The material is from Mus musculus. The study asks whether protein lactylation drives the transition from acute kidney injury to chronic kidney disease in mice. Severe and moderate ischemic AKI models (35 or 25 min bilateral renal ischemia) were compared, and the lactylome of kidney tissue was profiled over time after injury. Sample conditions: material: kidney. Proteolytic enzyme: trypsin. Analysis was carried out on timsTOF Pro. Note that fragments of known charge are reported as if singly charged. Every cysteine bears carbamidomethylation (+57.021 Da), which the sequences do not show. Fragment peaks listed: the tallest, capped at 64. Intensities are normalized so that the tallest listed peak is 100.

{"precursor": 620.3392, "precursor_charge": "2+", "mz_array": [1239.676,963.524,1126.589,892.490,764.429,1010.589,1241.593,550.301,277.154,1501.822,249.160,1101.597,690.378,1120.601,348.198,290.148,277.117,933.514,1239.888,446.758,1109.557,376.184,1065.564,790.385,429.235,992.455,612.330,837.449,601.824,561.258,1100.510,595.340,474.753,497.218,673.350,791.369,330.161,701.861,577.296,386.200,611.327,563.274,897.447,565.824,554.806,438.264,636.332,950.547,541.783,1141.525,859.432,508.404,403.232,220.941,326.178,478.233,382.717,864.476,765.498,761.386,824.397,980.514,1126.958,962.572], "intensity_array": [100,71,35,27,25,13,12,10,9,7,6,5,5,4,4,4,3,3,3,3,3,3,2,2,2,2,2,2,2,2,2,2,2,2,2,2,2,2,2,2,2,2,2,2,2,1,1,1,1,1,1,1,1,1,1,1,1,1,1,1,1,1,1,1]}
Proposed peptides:
  IYAQK(+86.04)FIDR (probable)
Monoisotopic mass: 1238.6659 Da
Matched intensity: 75%
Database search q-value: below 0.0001
Measured neutral mass: 1238.664 Da
Annotated peaks: 249.160 a2; 277.154 b2; 290.148 y2; 348.198 b3; 382.717 y5++; 386.200 y3-NH3; 403.232 y3; 550.301 y4; 577.296 int. YAQK(+86.04); 611.327 precursor-H2O++; 673.350 b5-NH3; 690.378 b5; 764.429 y5; 837.449 b6; 892.490 y6; 933.514 b7-NH3; 950.547 b7; 963.524 y7; 1065.564 b8; 1109.557 y8-NH3; 1126.589 y8; 1239.676 precursor